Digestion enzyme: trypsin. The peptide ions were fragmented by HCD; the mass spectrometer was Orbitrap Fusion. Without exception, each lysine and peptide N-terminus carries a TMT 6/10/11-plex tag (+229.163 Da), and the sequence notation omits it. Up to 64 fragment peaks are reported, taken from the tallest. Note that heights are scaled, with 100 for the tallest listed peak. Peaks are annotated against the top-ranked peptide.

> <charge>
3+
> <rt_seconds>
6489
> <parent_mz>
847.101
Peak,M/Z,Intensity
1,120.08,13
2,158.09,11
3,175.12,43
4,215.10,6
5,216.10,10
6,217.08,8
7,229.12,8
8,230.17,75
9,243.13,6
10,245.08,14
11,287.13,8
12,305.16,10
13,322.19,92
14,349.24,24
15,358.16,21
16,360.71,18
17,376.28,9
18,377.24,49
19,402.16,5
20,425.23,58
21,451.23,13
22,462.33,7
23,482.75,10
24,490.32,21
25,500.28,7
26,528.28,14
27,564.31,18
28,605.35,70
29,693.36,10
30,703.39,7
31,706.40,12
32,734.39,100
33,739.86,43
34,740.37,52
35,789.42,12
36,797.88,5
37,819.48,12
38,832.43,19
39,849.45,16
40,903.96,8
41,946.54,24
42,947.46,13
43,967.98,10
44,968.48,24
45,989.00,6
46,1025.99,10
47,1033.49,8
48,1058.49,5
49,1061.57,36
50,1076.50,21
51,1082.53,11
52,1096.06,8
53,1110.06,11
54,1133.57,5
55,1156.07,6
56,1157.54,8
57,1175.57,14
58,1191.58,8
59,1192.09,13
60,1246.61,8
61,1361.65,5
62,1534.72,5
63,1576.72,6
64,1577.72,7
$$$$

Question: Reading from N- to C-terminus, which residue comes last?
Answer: R = arginine.

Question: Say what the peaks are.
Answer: 175.12 -> y1 +R, 322.19 -> y2 +F, 451.23 -> y3 +E, 564.31 -> y4 +I, 360.71 -> y5^2+ +R, 849.45 -> y6 +E, 425.23 -> y6^2+, 482.75 -> y7^2+ +D, 739.86 -> y12^2+, 967.98 -> y16^2+, 377.24 -> b1 +F, 490.32 -> b2 +I, 605.35 -> b3 +D, 734.39 -> b4 +E, 946.54 -> b6 +LV, 1061.57 -> b7 +D, 158.09 -> y1-17, 305.16 -> y2-17, 703.39 -> y5-17, 832.43 -> y6-17, 947.46 -> y7-17, 1076.50 -> y8-17, 1175.57 -> y9-17, 1246.61 -> y10-17, 1576.72 -> y13-17, 349.24 -> a1, 462.33 -> a2, 706.40 -> a4, 215.10 -> int. VD, 216.10 -> int. TN, 217.08 -> int. DT, 229.12 -> int. ID, 243.13 -> int. EL, 245.08 -> int. DE, 287.13 -> int. TNA, 358.16 -> int. IDE, 402.16 -> int. DTNA, 528.28 -> int. ERIE, 120.08 -> Imm-F, 230.17 -> whole tag, 740.37 -> y12^2+ iso1, 1577.72 -> y13-17 iso1

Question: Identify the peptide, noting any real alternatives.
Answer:
1. FIDELVDTNAVEDERIEFR [0.99]

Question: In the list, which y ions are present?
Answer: y1, y2, y3, y4, y5, y6, y7, y12 and y16.

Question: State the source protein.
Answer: Myomesin and myosin binding protein (MnM, Q9VZT8), residues 140 to 158.